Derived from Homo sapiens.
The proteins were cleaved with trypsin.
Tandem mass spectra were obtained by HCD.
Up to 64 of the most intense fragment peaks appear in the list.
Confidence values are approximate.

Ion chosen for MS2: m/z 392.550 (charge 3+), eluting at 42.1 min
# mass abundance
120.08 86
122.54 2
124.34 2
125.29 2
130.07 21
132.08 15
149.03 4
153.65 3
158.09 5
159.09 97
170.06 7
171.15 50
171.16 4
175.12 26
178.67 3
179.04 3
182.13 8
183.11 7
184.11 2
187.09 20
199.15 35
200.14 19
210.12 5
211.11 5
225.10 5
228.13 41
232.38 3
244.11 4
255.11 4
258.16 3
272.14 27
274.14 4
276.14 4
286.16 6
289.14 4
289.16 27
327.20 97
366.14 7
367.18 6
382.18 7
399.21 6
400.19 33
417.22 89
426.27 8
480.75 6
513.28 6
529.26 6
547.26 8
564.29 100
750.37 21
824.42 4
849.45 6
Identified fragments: 120.08: imm. F | 158.09: y(1)-NH3 | 159.09: imm. W | 171.15: a(2) | 175.12: y(1) | 199.15: b(2) | 200.14: internal VQ-CO | 228.13: internal VQ | 258.16: internal VW-CO | 272.14: y(2)-NH3 | 274.14: y(4)-NH3 2+ | 276.14: internal FQ | 286.16: internal VW | 289.16: y(2) | 327.20: b(3) | 367.18: y(5)-NH3 2+ | 399.21: y(3)-H2O | 400.19: y(3)-NH3 | 417.22: y(3) | 426.27: b(4) | 513.28: internal VQVW | 547.26: y(4)-NH3 | 564.29: y(4) | 750.37: y(5) | 849.45: y(6)
Assignment: VVQVWFQNR (confidence 0.99)
Molecular formula: C55H82N16O13; Monoisotopic mass: 1174.6247 Da; Intensity explained: 83%; Bonds covered: 7 of 8